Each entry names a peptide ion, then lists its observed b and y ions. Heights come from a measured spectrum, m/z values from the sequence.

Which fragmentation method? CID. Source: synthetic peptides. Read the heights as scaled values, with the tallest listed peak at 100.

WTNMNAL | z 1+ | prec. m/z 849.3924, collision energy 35
288.134 3 b2
317.182 2 y3
402.177 13 b3
448.222 3 y4
533.218 22 b4
562.265 13 y5
647.261 43 b5
663.313 1 y6
718.298 100 b6

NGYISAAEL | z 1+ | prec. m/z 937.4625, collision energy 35
335.135 8 b3
403.219 1 y4
448.219 10 b4
490.251 13 y5
535.251 8 b5
603.335 14 y6
606.288 23 b6
677.325 55 b7
766.398 8 y7
806.368 100 b8
823.420 3 y8

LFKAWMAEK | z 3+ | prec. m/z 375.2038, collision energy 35
147.113 2 y1
239.620 1 y4(2+)
261.160 3 b2
276.155 3 y2
323.689 4 b5(2+)
347.193 11 y3
368.178 1 y6(2+)
389.255 2 b3
432.226 32 y7(2+)
478.233 5 y4
489.249 1 b8(2+)
505.760 100 y8(2+)
646.371 1 b5
664.312 1 y5
735.349 5 y6

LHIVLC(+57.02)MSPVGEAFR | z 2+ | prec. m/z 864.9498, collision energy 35
251.150 17 b2
322.187 6 y2
364.234 46 b3
393.224 17 y3
431.725 2 y8(2+)
463.303 24 b4
477.749 7 b8(2+)
522.267 6 y4
575.809 4 b10(2+)
576.387 44 b5
577.260 15 y10(2+)
579.289 22 y5
604.320 7 b11(2+)
633.802 9 y11(2+)
668.841 4 b12(2+)
678.357 9 y6
683.336 7 y12(2+)
704.360 4 b13(2+)
736.417 39 b6
739.878 9 y13(2+)
775.410 87 y7
777.894 15 b14(2+)
808.408 33 y14(2+)
867.458 4 b7
954.490 48 b8
993.482 44 y9
1051.543 4 b9
1150.611 19 b10
1153.513 100 y10
1207.633 6 b11
1266.597 72 y11
1336.675 17 b12
1365.665 54 y12
1407.712 7 b13
1478.749 37 y13
1554.781 11 b14

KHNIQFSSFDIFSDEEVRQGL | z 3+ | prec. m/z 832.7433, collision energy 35
317.182 4 y3
415.722 1 y7(2+)
428.227 1 b7(2+)
473.283 41 y4
493.288 3 b4
545.277 2 b9(2+)
572.352 18 y5
590.286 6 y10(2+)
602.791 18 b10(2+)
621.347 3 b5
646.828 4 y11(2+)
659.333 41 b11(2+)
701.394 16 y6
704.341 2 y12(2+)
732.867 66 b12(2+)
768.415 9 b6
776.383 31 b13(2+)
777.875 8 y13(2+)
821.391 5 y14(2+)
855.447 2 b7
864.907 2 y15(2+)
898.418 25 b15(2+)
938.442 3 y16(2+)
945.464 13 y8
962.939 33 b16(2+)
1002.471 3 y17(2+)
1012.473 100 b17(2+)
1032.496 25 y9
1089.548 2 b9
1090.524 63 b18(2+)
1116.034 1 y19(2+)
1154.553 21 b19(2+)
1179.564 16 y10
1183.064 18 b20(2+)
1184.564 9 y20(2+)
1204.575 4 b10
1292.648 2 y11
1317.659 5 b11
1407.675 1 y12

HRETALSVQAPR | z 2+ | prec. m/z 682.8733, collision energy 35
272.172 11 y2
294.167 26 b2
343.209 9 y3
354.693 2 b6(2+)
385.730 6 y7(2+)
398.209 6 b7(2+)
421.248 4 y8(2+)
423.210 9 b3
471.267 9 y4
511.773 25 b9(2+)
524.258 4 b4
536.293 11 y10(2+)
547.291 23 b10(2+)
570.336 17 y5
595.295 17 b5
614.344 30 y11(2+)
657.368 26 y6
708.379 9 b6
770.452 17 y7
795.411 8 b7
841.489 21 y8
894.479 15 b8
942.537 42 y9
1022.538 26 b9
1071.579 100 y10
1093.575 47 b10
1190.628 8 b11

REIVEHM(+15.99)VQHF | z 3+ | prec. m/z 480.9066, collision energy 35
166.086 18 y1
303.145 23 y2
314.177 5 b5(2+)
382.706 100 b6(2+)
399.235 14 b3
407.687 41 y6(2+)
431.204 14 y3
456.224 41 b7(2+)
472.208 86 y7(2+)
498.303 18 b4
505.758 18 b8(2+)
530.272 18 y4
569.787 86 b9(2+)
627.346 55 b5
638.317 41 b10(2+)
677.308 27 y5
764.405 9 b6
814.366 9 y6

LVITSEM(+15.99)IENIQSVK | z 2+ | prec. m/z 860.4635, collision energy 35
246.181 2 y2
326.244 11 b3
333.213 38 y3
409.224 9 y7(2+)
427.292 11 b4
461.272 42 y4
465.766 4 y8(2+)
514.324 8 b5
539.284 4 y9(2+)
574.356 23 y5
603.805 11 y10(2+)
643.366 32 b6
647.321 8 y11(2+)
688.399 58 y6
697.845 23 y12(2+)
754.387 100 y13(2+)
790.401 26 b7
803.921 19 y14(2+)
817.441 98 y7
903.486 34 b8
930.525 30 y8
1032.528 26 b9
1077.561 38 y9
1146.571 15 b10
1206.604 26 y10
1259.655 55 b11
1293.635 38 y11
1387.714 42 b12
1394.683 36 y12
1474.746 8 b13
1507.767 4 y13
1573.814 23 b14

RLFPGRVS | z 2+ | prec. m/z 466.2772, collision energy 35
205.118 5 y2
270.192 5 b2
364.222 100 b6(2+)
413.756 30 b7(2+)
417.261 43 b3
418.241 8 y4
515.294 17 y5
571.335 8 b5
662.362 19 y6
727.436 2 b6
775.446 21 y7